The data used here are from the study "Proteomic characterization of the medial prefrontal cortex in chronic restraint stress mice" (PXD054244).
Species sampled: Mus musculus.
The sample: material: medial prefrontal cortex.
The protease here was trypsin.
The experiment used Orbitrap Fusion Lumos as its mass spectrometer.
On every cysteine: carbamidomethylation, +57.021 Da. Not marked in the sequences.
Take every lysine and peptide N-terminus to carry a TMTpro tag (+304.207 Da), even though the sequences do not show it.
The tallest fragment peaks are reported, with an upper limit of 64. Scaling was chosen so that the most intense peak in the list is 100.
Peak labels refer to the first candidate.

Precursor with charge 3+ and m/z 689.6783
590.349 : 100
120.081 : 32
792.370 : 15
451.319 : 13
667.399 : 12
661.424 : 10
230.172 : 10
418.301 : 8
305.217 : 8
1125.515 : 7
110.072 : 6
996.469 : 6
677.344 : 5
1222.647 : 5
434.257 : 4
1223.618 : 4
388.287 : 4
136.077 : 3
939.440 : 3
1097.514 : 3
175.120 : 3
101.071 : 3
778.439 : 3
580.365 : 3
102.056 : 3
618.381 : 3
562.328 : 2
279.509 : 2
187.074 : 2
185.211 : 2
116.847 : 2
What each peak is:
451.319,y1 +K
580.365,y2 +E
667.399,y3 +S
434.257,b1 +E
677.344,b4 +GAD
792.370,b5 +D
939.440,b6 +F
996.469,b7 +G
1125.515,b8 +E
778.439,y4-NH3
1097.514,a8
101.071,imm. Q
102.056,imm. E
120.081,imm. F
305.217,whole tag
Peptide: EGADDFGEFQSEK
Probability correct: 99%
Could also be: none
PTMs: only the fixed ones
Chemical formula: C78[13C]14H137N17[15N]4O32
Explained intensity: 42%
Bond coverage: 9 of 12
From protein: Synergin gamma (Synrg, Q5SV85)
Location: 1011-1023
Organism: Mus musculus
Residues the ladder does not order: G2-D4, F9-Q10